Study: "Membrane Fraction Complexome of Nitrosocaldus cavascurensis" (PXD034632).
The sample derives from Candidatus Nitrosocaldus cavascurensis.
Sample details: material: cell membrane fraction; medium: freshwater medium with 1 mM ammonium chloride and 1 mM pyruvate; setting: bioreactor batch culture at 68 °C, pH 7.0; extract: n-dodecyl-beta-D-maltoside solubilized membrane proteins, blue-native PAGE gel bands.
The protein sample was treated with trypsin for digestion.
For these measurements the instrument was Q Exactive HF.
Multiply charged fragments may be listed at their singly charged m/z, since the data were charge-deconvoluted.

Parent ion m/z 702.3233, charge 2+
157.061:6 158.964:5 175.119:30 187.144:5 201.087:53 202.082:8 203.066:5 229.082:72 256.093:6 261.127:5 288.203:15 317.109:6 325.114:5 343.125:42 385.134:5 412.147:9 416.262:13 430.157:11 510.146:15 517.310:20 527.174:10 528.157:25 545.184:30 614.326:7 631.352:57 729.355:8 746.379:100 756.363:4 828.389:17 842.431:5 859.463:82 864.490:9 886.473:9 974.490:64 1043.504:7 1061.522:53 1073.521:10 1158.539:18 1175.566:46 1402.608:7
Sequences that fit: {"[Delta:H(2)C(2)]-SDNSDLDNTQIR": 0.85}
Backbone bonds with an ion: 10 of 11; Source protein: Putative Surface associated S-layer protein (NCAV_0187, A0A2K5AP30); Protein's organism: Candidatus Nitrosocaldus; Measured neutral mass: 1402.632 Da; Stretches of unproven order: S1-D2
Fragment matches:
157.061 6 ?
158.964 5 ?
175.119 30 y1
187.144 5 ?
201.087 53 a2
202.082 8 internal NS
203.066 5 internal SD
229.082 72 b2
256.093 6 ?
261.127 5 ?
288.203 15 y2
317.109 6 internal DNS
325.114 5 b3-H2O
343.125 42 b3
385.134 5 ?
412.147 9 b4-H2O
416.262 13 y3
430.157 11 b4
510.146 15 ?
517.310 20 y4
527.174 10 b5-H2O
528.157 25 b5-NH3
545.184 30 b5
614.326 7 y5-NH3
631.352 57 y5
729.355 8 y6-NH3
746.379 100 y6
756.363 4 ?
828.389 17 ?
842.431 5 y7-NH3
859.463 82 y7
864.490 9 ?
886.473 9 ?
974.490 64 y8
1043.504 7 y9-H2O
1061.522 53 y9
1073.521 10 ?
1158.539 18 y10-NH3
1175.566 46 y10
1402.608 7 ?